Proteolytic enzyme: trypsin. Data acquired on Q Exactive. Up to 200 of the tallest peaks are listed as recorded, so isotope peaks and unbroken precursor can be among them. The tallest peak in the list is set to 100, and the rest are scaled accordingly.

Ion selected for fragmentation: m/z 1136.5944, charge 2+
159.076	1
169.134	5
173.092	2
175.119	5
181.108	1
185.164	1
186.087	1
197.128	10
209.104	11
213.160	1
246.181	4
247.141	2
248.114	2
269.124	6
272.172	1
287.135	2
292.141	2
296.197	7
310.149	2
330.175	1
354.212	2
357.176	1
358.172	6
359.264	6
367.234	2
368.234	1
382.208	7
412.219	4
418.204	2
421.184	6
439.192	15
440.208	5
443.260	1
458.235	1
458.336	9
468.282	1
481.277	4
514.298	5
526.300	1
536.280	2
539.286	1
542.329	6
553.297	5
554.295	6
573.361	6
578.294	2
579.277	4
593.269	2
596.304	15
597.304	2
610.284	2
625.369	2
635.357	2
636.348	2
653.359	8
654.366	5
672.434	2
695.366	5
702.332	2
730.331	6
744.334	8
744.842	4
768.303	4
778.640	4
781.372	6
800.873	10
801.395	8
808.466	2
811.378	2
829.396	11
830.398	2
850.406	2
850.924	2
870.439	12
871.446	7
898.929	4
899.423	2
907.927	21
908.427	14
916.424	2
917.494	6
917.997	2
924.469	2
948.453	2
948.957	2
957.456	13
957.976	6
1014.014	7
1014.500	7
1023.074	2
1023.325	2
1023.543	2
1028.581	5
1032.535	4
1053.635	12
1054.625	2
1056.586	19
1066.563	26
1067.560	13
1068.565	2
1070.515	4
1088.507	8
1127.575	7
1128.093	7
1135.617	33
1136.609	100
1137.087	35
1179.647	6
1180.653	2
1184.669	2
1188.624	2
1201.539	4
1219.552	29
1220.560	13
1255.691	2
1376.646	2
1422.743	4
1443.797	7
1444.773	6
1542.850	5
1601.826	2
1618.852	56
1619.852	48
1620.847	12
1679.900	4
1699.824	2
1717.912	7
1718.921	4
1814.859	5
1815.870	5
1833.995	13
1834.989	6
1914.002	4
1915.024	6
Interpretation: HATEPGHVSTAMPGNIVDVLVK
Reliability: 0.99
Modifications: none
Formula: C99H162N28O31S
Mass error: +2.7 ppm
Cleavages seen: 16 of 21
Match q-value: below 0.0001
Annotation: 173.092 = int AT; 181.108 = a2; 185.164 = int IV-28; 209.104 = b2; 213.160 = int IV; 246.181 = y2; 269.124 = int PGN; 292.141 = b3-18; 310.149 = b3; 359.264 = y3; 382.208 = int PGNI; 421.184 = b4-18; 439.192 = b4; 458.336 = y4; 481.277 = int PGNIV; 573.361 = y5; 593.269 = b6; 596.304 = int PGNIVD; 597.304 = int PGNIVD+i; 610.284 = b12(2+); 672.434 = y6; 702.332 = a7; 730.331 = b7; 744.334 = b15(2+); 800.873 = b16(2+); 801.395 = a8; 811.378 = b8-18; 829.396 = b8; 830.398 = b8+i; 850.406 = b17(2+); 898.929 = b18-18(2+); 899.423 = b18-18(2+)+i; 907.927 = b18(2+); 908.427 = b18(2+)+i; 916.424 = b9; 917.494 = y18(2+); 917.997 = y18(2+)+i; 948.453 = b19-18(2+); 948.957 = b19-18(2+)+i; 957.456 = b19(2+); 1014.014 = b20(2+); 1023.543 = y20-18(2+); 1032.535 = y20(2+); 1053.635 = y10; 1070.515 = b11-18; 1088.507 = b11; 1127.575 = prec-18(2+); 1128.093 = prec-17(2+); 1184.669 = y11; 1201.539 = b12-18; 1219.552 = b12; 1220.560 = b12+i; 1255.691 = y12; 1443.797 = y14; 1542.850 = y15; 1679.900 = y16; 1699.824 = b17; 1814.859 = b18; 1815.870 = b18+i; 1833.995 = y18; 1834.989 = y18+i